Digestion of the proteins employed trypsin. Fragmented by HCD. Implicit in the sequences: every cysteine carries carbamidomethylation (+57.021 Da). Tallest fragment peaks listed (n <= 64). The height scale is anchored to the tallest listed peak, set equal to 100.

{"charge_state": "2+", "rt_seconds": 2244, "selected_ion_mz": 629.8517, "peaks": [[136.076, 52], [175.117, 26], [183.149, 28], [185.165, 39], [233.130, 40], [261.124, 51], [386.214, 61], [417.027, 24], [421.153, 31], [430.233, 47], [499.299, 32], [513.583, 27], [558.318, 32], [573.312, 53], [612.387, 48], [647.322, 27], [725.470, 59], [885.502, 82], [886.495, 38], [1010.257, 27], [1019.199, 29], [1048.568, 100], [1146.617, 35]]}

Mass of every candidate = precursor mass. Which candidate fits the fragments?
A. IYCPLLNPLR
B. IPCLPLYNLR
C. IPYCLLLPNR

Pick C, IPYCLLLPNR.

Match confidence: 0.99
Peaks accounted for:
y1 175.12
y3 386.21
y4 499.30
y5 612.39
y6 725.47
y7 885.50
y8 1048.57
y9^2 573.31
b5 647.32
a2 183.15
internal PY-28 233.13
internal PY 261.12
internal PYC 421.15
immonium Y 136.08